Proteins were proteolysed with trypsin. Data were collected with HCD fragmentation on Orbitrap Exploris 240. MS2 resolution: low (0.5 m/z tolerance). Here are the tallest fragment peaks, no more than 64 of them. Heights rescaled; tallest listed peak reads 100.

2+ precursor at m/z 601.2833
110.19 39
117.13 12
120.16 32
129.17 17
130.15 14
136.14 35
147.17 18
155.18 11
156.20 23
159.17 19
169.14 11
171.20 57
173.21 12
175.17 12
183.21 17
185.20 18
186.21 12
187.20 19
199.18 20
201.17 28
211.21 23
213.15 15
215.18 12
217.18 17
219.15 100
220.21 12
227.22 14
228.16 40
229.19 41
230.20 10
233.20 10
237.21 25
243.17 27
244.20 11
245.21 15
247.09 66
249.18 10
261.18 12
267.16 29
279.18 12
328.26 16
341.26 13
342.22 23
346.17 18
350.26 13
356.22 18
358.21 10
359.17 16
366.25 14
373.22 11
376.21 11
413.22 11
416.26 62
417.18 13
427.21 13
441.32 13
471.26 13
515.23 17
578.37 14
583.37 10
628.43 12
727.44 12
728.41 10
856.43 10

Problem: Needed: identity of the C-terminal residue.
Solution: Methionine (M)

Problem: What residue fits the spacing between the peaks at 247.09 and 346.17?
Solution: The gap comes to 99.08. The residue that fits is valine (V), residue mass 99.07.

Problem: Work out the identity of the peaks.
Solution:
  279.18 y2
  416.26 y3
  515.23 y4
  628.43 y5
  727.44 y6
  856.43 y7
  247.09 b2
  346.17 b3
  229.19 b2-H2O
  328.26 b3-H2O
  219.15 a2
  110.19 H immonium
  417.18 y3 M+1

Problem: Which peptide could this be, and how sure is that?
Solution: DMVEVIVHEM 0.99

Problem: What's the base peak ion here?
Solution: The peak at m/z 219.15 is assigned to a2, which represents the first 2 residues (DM), charge 1+, minus CO.

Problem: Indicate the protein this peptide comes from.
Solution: Mitochondrial-processing peptidase subunit alpha (LOC552175, A0A7M7L5B1), residues 424 to 433.